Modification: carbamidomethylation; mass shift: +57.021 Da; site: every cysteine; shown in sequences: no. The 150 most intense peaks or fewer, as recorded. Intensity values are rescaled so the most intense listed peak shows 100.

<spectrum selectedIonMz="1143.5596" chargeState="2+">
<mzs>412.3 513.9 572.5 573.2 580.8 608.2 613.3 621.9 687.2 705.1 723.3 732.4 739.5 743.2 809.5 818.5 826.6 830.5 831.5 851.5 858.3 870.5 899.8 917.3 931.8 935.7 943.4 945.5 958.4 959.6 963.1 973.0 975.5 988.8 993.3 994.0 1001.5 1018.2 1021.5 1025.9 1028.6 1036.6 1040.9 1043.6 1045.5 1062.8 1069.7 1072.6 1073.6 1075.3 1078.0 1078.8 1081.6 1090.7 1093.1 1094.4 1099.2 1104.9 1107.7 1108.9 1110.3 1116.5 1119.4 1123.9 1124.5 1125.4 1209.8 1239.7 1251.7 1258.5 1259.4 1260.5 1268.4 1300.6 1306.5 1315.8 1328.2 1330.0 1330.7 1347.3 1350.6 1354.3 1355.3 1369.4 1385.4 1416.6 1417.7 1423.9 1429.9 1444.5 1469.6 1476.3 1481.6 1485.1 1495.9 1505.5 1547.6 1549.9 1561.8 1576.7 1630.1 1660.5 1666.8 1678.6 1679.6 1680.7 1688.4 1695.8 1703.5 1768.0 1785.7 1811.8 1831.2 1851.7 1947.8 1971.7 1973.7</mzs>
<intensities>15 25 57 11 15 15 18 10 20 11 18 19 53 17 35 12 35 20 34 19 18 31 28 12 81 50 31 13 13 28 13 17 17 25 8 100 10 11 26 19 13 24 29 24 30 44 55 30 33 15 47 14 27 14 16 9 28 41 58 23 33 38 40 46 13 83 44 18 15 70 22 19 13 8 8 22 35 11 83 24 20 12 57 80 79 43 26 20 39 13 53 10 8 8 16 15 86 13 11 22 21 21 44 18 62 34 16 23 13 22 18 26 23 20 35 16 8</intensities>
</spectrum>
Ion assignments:
- y6, 572.5
- y8 +GN, 743.2
- y9 +S, 830.5
- y10 +E, 959.6
- y11 +L, 1072.6
- y13 +GE, 1258.5
- y15 +SA, 1416.6
- y16 +M, 1547.6
- y17 +M, 1678.6
- b6, 608.2
- b7 +M, 739.5
- b8 +M, 870.5
- b10 +SA, 1028.6
- b18, 1785.7
- b20 +GE, 1971.7
- y13 M+1, 1259.4
- y15 M+1, 1417.7
Peptide: LGINPIMMSAGELESGNAGEPAK
ID confidence: 99%
Molecular formula: C96H160N26O34S2
Intensity explained: 17%
Precursor neutral mass: 2285.105 Da
Residues the ladder does not order: L1-I6, S9-A10, G11-E12, G16-N17, G19-E20, P21-K23

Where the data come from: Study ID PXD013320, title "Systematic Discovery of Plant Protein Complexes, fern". Species sampled: Ceratopteris richardii. The digesting enzyme was trypsin. Instrument used: Orbitrap Fusion. The fragment scans are low resolution (about ±0.5 m/z).